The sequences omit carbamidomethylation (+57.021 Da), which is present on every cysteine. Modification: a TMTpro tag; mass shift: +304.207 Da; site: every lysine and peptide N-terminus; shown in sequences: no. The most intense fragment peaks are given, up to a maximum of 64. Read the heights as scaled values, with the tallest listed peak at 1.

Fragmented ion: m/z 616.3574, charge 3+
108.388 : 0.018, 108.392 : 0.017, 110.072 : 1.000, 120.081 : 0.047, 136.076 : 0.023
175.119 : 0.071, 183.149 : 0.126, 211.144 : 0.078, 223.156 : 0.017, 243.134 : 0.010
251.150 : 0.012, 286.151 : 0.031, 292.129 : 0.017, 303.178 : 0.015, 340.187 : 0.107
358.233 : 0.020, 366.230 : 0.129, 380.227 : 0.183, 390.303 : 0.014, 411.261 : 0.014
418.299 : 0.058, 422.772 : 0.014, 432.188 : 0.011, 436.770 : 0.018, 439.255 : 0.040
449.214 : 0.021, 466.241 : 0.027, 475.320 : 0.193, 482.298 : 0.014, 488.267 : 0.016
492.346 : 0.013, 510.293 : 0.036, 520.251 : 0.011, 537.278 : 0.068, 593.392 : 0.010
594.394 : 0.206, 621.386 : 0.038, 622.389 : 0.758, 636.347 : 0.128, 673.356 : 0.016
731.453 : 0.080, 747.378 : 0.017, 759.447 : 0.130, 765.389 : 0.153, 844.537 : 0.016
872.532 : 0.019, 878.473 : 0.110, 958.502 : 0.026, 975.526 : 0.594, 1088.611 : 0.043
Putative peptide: LGFHLPLEVAYQR
Match confidence: almost certain
Chemical formula: C81[13C]7H136N20[15N]2O21; Calculated monoisotopic mass: 1846.0426 Da; Error: +4.2 ppm; Share of listed intensity explained: 94%; Cleavages seen: 12 of 12; Observed mass: 1846.050 Da; Residues the ladder does not order: none
Annotation:
110.072: imm(H)
120.081: imm(F)
136.076: imm(Y)
175.119: y1
183.149: int LP-CO
211.144: int LP
223.156: int HL-CO
243.134: int LE
251.150: int HL
286.151: y2-NH3
292.129: int YQ
303.178: y2
340.187: int PLE
380.227: b4²⁺
390.303: a1
418.299: b1
436.770: b5²⁺
439.255: int PLEV
449.214: y3-NH3
466.241: y3
475.320: b2
488.267: y8²⁺
510.293: int PLEVA
520.251: y4-NH3
537.278: y4
594.394: a3
622.389: b3
636.347: y5
673.356: int PLEVAY
731.453: a4
747.378: y6-H2O
759.447: b4
765.389: y6
844.537: a5
872.532: b5
878.473: y7
958.502: y8-NH3
975.526: y8
1088.611: y9

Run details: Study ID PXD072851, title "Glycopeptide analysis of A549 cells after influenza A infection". Cells lysed in strong lysis buffer, trypsin digestion, TMT labelling, glycopeptide enrichment with phenylboronic acid beads (glyco proteome), off-line pre-fractionation, nano-LC-MS/MS on Orbitrap (Q Exactive Plus / Exploris 480). Sample conditions: organism: Homo sapiens; influenza A virus; strain: A549; material: cells; fraction: F13. Proteins were subjected to digestion with trypsin. Fragmentation = HCD.